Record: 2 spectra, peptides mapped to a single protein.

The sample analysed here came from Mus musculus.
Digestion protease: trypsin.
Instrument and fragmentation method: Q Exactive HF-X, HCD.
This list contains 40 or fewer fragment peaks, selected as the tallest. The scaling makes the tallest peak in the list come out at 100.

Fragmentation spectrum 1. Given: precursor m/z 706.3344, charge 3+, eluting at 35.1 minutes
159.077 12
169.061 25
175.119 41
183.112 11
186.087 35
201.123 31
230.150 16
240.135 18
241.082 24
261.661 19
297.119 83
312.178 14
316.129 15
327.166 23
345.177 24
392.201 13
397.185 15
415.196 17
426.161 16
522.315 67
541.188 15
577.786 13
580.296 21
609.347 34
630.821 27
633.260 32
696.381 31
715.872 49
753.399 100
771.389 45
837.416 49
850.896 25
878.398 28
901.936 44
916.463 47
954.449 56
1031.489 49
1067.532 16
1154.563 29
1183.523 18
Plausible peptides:
- EGQEDQGLTKDYGSSPLHR - 0.99
Explained peaks: 159.077: a2, 169.061: b2-H2O, 175.119: y1, 186.087: internal GQ, 230.150: internal TK, 261.661: y4(2+), 297.119: b3-H2O, 312.178: y2, 426.161: b4-H2O, 522.315: y4, 541.188: b5-H2O, 580.296: y10(2+), 609.347: y5, 630.821: y11(2+), 696.381: y6, 715.872: y13(2+), 753.399: y7, 771.389: y14-NH3(2+), 837.416: y15(2+), 901.936: y16(2+), 916.463: y8, 1031.489: y9, 1183.523: b11-H2O
Further peaks fit a co-eluting peptide: ASVSITFDNSDKK, charge 2, m/z 706.36; its peaks: 345.177: b4, 954.449: y8, 1067.532: y9, 1154.563: y10

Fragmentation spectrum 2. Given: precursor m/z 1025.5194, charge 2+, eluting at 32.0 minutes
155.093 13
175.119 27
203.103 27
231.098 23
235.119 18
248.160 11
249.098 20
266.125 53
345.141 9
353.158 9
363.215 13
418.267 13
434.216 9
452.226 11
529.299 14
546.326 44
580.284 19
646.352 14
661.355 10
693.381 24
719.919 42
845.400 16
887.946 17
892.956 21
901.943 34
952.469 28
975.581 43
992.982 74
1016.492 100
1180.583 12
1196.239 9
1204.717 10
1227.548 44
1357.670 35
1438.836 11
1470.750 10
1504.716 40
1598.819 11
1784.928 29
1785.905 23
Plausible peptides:
- HQSVQLPREGQEDQGLTK - 0.99
Explained peaks: 248.160: y2, 249.098: b2-NH3, 266.125: b2, 353.158: b3, 418.267: y4, 434.216: b4-H2O, 452.226: b4, 529.299: y5-NH3, 546.326: y5, 580.284: b5, 661.355: y6, 845.400: b15(2+), 892.956: y16(2+), 901.943: b16(2+), 952.469: b17(2+), 1357.670: y12, 1470.750: y13, 1504.716: b13, 1598.819: y14, 1784.928: y16

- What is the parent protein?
  Polypyrimidine tract-binding protein 1 (Ptbp1, P17225).

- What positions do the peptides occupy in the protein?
  HQSVQLPREGQEDQGLTK (435-452), EGQEDQGLTKDYGSSPLHR (443-461).

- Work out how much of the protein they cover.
  Together they cover 27 out of 555 residues (5%).